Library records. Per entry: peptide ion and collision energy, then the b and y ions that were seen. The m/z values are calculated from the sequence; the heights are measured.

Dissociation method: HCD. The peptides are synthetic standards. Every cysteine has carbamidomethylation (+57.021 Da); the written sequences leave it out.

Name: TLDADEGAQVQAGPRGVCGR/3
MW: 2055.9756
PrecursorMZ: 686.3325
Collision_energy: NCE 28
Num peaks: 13
215.139 407 b2
330.166 193 b3
401.203 115 b4
529.270 100 y10 2+
578.804 137 y11 2+
642.833 84 y12 2+
678.352 97 y13 2+
706.862 509 y14 2+
771.384 348 y15 2+
828.897 465 y16 2+
864.416 289 y17 2+
913.429 98 b18 2+
921.929 999 y18 2+

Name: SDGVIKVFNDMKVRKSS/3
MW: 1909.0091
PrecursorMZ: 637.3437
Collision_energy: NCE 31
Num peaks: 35
106.050 36 y1
193.082 45 y2
203.066 337 b2
260.088 725 b3
288.677 12 y5 2+
321.177 52 y3
352.724 144 y6 2+
359.156 492 b4
418.245 999 y7 2+
472.240 117 b5
475.758 55 y8 2+
477.278 123 y4
532.779 63 y9 2+
538.275 17 b10 2+
576.346 388 y5
600.335 23 b6
606.314 277 y10 2+
655.848 472 y11 2+
699.404 92 b7
704.441 263 y6
719.895 652 y12 2+
776.437 712 y13 2+
795.427 12 b14 2+
825.972 46 y14 2+
835.482 86 y7
846.472 68 b8
854.482 259 y15 2+
859.475 18 b15 2+
911.996 45 y16 2+
950.509 38 y8
1064.552 54 y9
1075.542 151 b10
1206.582 15 b11
1211.620 84 y10
1310.688 41 y11

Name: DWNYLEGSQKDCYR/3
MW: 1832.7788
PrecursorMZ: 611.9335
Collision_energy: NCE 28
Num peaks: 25
175.119 28 y1
302.114 367 b2
338.182 12 y2
371.171 14 y5 2+
416.156 120 b3
435.200 9 y6 2+
478.716 22 y7 2+
498.213 99 y3
507.227 181 y8 2+
571.748 273 y9 2+
579.220 38 b4
611.280 12 b10 2+
613.240 85 y4
628.290 514 y10 2+
692.304 11 b5
709.822 513 y11 2+
741.335 65 y5
766.844 999 y12 2+
821.346 3 b6
859.883 9 y13 2+
869.393 32 y6
956.425 24 y7
1013.447 105 y8
1142.490 85 y9
1255.574 32 y10

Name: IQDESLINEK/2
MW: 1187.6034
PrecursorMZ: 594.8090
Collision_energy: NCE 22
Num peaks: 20
147.113 26 y1
242.150 810 b2
276.155 32 y2
357.177 108 b3
390.198 172 y3
416.724 1 y7 2+
474.238 2 y8 2+
486.219 59 b4
503.282 95 y4
538.267 349 y9 2+
573.251 23 b5
616.366 52 y5
686.336 40 b6
703.398 130 y6
799.420 33 b7
832.441 100 y7
913.463 7 b8
947.468 999 y8
1042.505 10 b9
1075.527 75 y9

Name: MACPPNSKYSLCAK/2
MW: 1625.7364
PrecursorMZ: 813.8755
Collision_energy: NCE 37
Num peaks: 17
147.113 265 y1
203.085 297 b2
218.150 290 y2
363.116 618 b3
378.181 451 y3
491.265 141 y4
535.769 70 y9 2+
578.297 242 y5
584.295 519 y10 2+
632.821 999 y11 2+
712.837 95 y12 2+
741.360 499 y6
869.455 248 y7
956.487 351 y8
1070.530 154 y9
1167.583 731 y10
1264.635 637 y11

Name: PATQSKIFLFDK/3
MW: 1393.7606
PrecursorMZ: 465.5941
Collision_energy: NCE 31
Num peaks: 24
147.113 582 y1
169.097 348 b2
262.140 431 y2
270.145 115 b3
307.169 103 b6 2+
335.184 33 y5 2+
363.711 139 b7 2+
391.726 54 y6 2+
398.203 154 b4
409.208 550 y3
437.245 98 b8 2+
485.235 186 b5
493.787 55 b9 2+
522.292 436 y4
563.319 61 y9 2+
613.330 261 b6
613.843 486 y10 2+
624.835 52 b11 2+
649.361 714 y11 2+
669.361 999 y5
782.445 415 y6
873.483 37 b8
910.540 37 y7
997.572 245 y8

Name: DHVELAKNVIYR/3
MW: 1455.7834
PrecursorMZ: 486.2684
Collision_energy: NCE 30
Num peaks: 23
175.119 152 y1
253.093 818 b2
275.671 9 y4 2+
338.182 233 y2
352.162 244 b3
396.740 139 y6 2+
432.259 74 y7 2+
451.266 752 y3
454.235 94 b8 2+
481.204 315 b4
488.801 124 y8 2+
503.769 58 b9 2+
550.335 631 y4
553.322 167 y9 2+
560.311 42 b10 2+
602.856 358 y10 2+
664.378 999 y5
665.325 348 b6
792.473 144 y6
793.420 87 b7
863.510 92 y7
907.463 9 b8
976.594 48 y8

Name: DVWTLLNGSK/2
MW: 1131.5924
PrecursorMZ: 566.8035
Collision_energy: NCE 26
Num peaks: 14
147.113 69 y1
215.103 358 b2
234.145 16 y2
291.166 92 y3
401.182 146 b3
405.209 183 y4
459.756 787 y8 2+
502.230 120 b4
518.293 394 y5
615.314 28 b5
631.377 521 y6
728.398 19 b6
732.425 981 y7
918.504 999 y8

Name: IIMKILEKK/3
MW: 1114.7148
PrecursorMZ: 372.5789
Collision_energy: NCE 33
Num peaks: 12
147.113 754 y1
227.175 279 b2
275.208 624 y2
379.760 256 y6 2+
404.250 333 y3
445.281 237 y7 2+
486.311 179 b4
501.823 108 y8 2+
517.334 726 y4
630.419 999 y5
758.513 615 y6
889.554 260 y7

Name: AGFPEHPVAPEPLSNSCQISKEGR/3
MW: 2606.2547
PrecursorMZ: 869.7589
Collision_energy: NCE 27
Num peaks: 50
175.119 45 y1
232.140 221 y2
276.134 41 b3
361.183 116 y3
373.187 21 b4
409.230 31 y7 2+
489.245 58 y8 2+
489.278 48 y4
502.230 30 b5
532.761 79 y9 2+
566.775 61 b11 2+
576.310 295 y5
589.783 92 y10 2+
615.301 104 b12 2+
633.299 215 y11 2+
639.289 523 b6
671.843 25 b13 2+
689.394 147 y6
689.841 22 y12 2+
715.359 41 b14 2+
736.341 22 b7
738.367 576 y13 2+
772.381 22 b15 2+
815.897 41 b16 2+
817.453 113 y7
835.410 127 b8
851.415 392 y15 2+
886.933 186 y16 2+
906.447 318 b9
936.468 49 y17 2+
959.941 27 b18 2+
977.483 182 y8
984.994 999 y18 2+
1016.483 27 b19 2+
1053.523 136 y19 2+
1064.515 145 y9
1118.045 28 y20 2+
1124.047 22 b21 2+
1132.542 582 b11
1166.571 156 y21 2+
1178.558 189 y10
1188.568 39 b22 2+
1265.590 254 y11
1268.616 18 y23 2+
1342.679 112 b13
1378.674 35 y12
1429.711 28 b14
1475.727 120 y13
1543.754 33 b15
1701.823 44 y15

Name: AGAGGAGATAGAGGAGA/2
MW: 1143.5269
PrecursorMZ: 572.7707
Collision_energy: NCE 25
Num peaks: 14
129.066 812 b2
200.103 407 b3
218.114 999 y3
257.124 304 b4
314.146 467 b5
385.183 452 b6
460.215 468 y7
513.242 612 b8
531.252 422 y8
614.289 424 b9
632.300 333 y9
685.326 543 b10
742.348 452 b11
831.396 369 y12